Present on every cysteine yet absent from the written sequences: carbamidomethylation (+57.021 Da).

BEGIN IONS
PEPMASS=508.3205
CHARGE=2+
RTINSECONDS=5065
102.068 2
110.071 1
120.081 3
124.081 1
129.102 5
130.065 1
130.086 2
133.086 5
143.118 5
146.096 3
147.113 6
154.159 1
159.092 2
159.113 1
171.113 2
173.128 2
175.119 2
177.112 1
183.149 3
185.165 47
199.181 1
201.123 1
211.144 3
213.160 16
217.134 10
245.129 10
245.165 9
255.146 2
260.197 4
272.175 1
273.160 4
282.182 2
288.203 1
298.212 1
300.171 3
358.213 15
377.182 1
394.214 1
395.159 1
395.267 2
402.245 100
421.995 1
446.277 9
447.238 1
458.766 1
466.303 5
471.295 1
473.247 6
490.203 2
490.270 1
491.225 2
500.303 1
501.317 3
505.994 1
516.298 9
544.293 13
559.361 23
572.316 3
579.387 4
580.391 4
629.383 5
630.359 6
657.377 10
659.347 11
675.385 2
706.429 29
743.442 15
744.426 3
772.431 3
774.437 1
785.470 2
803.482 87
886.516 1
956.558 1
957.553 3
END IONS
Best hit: LVPFLWLK
Posterior probability: 99%
Not ruled out: nothing close
Modified residues: none | Formula: C54H82N10O9 | Calculated monoisotopic mass: 1014.6266 Da | Precursor error: -0.2 ppm | Protein match: Tripartite motif-containing protein 26 (TRIM26, Q12899) | Position in protein: 522-529 | Neutral mass: 1014.626 Da
Peak assignments: 120.08 imm F, 129.10 y1-H2O, 130.09 y1-NH3, 147.11 y1, 159.09 imm W, 185.17 a2, 213.16 b2, 217.13 internal PF-CO, 245.13 internal PF, 260.20 y2, 272.18 internal LW-CO, 300.17 internal LW, 358.21 internal PFL, 402.25 y6++, 446.28 y3, 447.24 internal FLW, 544.29 internal PFLW, 559.36 y4, 657.38 internal PFLWL, 706.43 y5, 803.48 y6

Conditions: The origin of the sample is Homo sapiens. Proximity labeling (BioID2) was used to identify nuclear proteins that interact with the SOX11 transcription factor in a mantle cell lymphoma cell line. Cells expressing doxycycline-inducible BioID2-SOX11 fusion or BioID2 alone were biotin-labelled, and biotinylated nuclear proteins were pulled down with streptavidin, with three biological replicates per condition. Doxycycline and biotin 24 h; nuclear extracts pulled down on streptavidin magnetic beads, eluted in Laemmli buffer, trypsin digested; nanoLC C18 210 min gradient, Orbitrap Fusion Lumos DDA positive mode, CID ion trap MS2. Recorded for this sample: strain: JVM2; material: nuclear protein extract; genotype: BioID2 only (control); treatment: doxycycline 0.1 ug/mL and biotin 50 uM; time: 24 h; extract: streptavidin pull-down of biotinylated proteins. Peptides were produced with trypsin as the protease. Fragmentation was carried out by HCD, with Orbitrap Fusion Lumos as the instrument.